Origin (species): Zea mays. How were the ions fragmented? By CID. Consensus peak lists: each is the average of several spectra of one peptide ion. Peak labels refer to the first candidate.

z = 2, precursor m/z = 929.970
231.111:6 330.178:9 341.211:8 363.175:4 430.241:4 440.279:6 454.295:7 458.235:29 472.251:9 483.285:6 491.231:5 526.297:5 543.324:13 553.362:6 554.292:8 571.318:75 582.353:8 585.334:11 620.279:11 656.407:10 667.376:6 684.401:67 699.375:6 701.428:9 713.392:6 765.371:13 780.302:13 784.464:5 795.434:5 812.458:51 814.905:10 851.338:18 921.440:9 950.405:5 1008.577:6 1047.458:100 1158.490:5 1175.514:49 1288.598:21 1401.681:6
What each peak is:
y9	1047.458
b5	571.318
b6	684.401
b7	812.458
y10	1175.514
b4	458.235
y11	1288.598
y7	851.338
a5	543.324
y13(2+)	765.371
y6	780.302
y5	620.279
y14(2+)	814.905
a6	656.407
p-NH3(2+)	921.440
b3	330.178
b5-NH3	554.292
internal-VQL	341.211
internal-VQLI	454.295
y12	1401.681
internal-VVQL	440.279
internal-QLIQ	483.285
b9	1008.577
b6-NH3	667.376
b2	231.111
b7-NH3	795.434
y10-NH3	1158.490
y8	950.405
a7	784.464
y4	491.231
y3	363.175
a4	430.241
Peptide call: MVVQLIQPVAC(cam)EQGMR
Posterior probability: 99%
Runners-up: none close
Formula: C78H135N23O23S3
Monoisotopic mass: 1857.9263 Da
Intensity explained: 91%
Bonds covered: 12 of 15
Stretches of unproven order: M1-V2, G14-R16